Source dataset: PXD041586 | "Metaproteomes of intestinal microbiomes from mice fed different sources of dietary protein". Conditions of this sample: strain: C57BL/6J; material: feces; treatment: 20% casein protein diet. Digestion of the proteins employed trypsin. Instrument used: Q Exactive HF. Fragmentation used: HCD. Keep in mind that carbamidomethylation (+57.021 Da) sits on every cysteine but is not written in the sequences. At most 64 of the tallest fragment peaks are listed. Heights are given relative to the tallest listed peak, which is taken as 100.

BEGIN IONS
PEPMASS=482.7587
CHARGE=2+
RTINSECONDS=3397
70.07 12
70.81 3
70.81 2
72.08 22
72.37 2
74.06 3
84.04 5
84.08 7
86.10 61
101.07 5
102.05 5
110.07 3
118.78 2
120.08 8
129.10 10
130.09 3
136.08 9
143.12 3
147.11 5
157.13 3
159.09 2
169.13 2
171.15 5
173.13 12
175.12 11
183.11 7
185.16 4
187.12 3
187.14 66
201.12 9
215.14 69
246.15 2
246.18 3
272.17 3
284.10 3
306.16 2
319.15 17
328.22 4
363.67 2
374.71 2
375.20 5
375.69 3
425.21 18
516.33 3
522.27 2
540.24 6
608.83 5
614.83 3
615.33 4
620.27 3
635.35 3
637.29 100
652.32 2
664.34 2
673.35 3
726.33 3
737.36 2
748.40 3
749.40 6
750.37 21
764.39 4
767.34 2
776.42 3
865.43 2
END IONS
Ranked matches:
* TLIPDSYR [high]
* TLLPDSYR [very low]
These differ only by I and L, which have the same mass.
PTMs: none; Formula: C43H69N11O14; Error: +0.3 ppm; Share of listed intensity explained: 66%; Bonds covered: 5 of 7; Precursor neutral mass: 963.503 Da; Residues whose order the peaks leave open: T1-L2, S6-Y7
Ion assignments (top candidate):
70.07  imm(P)
74.06  a1
86.10  imm(L/I)
136.08  imm(Y)
175.12  y1
187.14  a2
215.14  b2
319.15  y5++
328.22  b3
375.69  y6++
425.21  y3
540.24  y4
620.27  y5-NH3
637.29  y5
750.37  y6